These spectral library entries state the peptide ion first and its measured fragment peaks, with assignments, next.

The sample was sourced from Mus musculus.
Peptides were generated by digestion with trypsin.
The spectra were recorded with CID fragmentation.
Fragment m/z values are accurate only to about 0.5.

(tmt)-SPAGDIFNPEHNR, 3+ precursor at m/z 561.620
175.1 3 y1
246.1 27
247.2 3
262.1 3
289.1 3
317.5 3
326.8 14 y5++
375.2 5
383.7 8 y6++
385.6 3 b6++
386.2 3
426.0 7 y3
427.1 3 y3 isotope
430.2 3
446.1 6
447.6 2
457.4 11 y7++
459.2 4 b7++
459.8 2
497.4 4
505.8 2
513.5 13 y8++
514.2 18
525.7 4
526.8 3
535.6 3
538.6 4
539.7 36
540.7 8
544.4 4
546.9 8
550.2 5
552.9 4
555.0 56 y4
556.0 46
556.9 4
575.2 17
576.2 2
619.4 17
620.8 3
629.1 3
652.2 29 y5
653.2 11 y5 isotope
654.9 17
657.2 30 b5
658.2 12 b5 isotope
690.0 5
691.1 3
697.8 6 b11++
705.6 7
719.5 100
755.0 11 b12++
763.4 7
764.5 4
766.0 11 y6
767.0 6 y6 isotope
770.2 23 b6
771.2 11 b6 isotope
772.4 2
913.2 3 y7
914.2 3
917.3 6 b7
918.3 3 b7 isotope
1031.2 4 b8
Est. probability: 99%

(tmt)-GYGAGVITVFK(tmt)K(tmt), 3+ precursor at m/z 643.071
230.1 6
376.3 17 y1
433.2 9
440.7 13 y3++
450.2 4 b2
465.8 9 b8-H2O++
474.6 6
484.3 3
490.2 14 y4++
515.2 3
540.9 16 y5++
544.1 4
561.1 9
562.2 5
577.1 4
578.1 8 b4
584.5 4
590.2 6
594.0 3
597.4 6 y6++
607.3 6
608.0 5
611.3 4
612.2 4
615.0 6
616.0 5
616.8 9
617.9 5
620.8 5
621.8 29
623.1 4
625.2 16
626.0 4
627.3 3
628.4 20
629.6 5
630.7 8
631.4 9
632.4 5
633.6 8
634.3 8
635.1 9 b5
636.9 29 prec-H2O+++
675.3 18 y8++
683.6 18
733.1 13 y2
734.2 17 b6
735.3 4 b6 isotope
739.4 10 y10++
747.6 5
775.1 4
776.4 25 b11++
785.3 5
820.7 6
847.2 8 b7
849.5 23
877.1 3
877.8 4
880.5 20 y3
885.3 95
886.6 100
948.3 4 b8
979.3 4
1080.4 5
Est. probability: 99%

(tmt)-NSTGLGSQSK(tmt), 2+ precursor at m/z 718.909
230.2 8
344.2 8 b1
376.2 6 y1
403.2 3 a2
431.2 7 b2
432.1 4
463.1 10 y2
464.2 5
504.3 2
505.1 2
532.2 6 b3
533.2 3
589.2 5 b4
590.0 4
591.1 6 y3
592.2 5
640.8 5
641.9 3
655.2 12
666.9 2
674.2 4
675.3 8
678.2 5 y4
679.1 4
686.1 2
692.7 2
693.5 2
695.3 5
696.1 2
697.3 11
701.2 19
702.2 24 b5
703.2 13 b5 isotope
704.3 9
710.5 100
735.2 16 y5
736.2 14
759.3 4 b6
760.2 4
846.1 3 b7
847.2 6
848.2 3
849.3 4
905.3 8 y7
906.2 13
907.1 2
974.3 3 b8
975.3 8
1006.3 4 y8
1007.5 15
1061.5 2 b9
1062.5 5
1080.2 6
1093.5 4 y9
1094.5 14
1208.6 11
1262.3 2
1263.4 2
1264.4 2
1279.4 12
1280.5 17
1281.5 13
1282.5 20
1283.5 16
Est. probability: 99%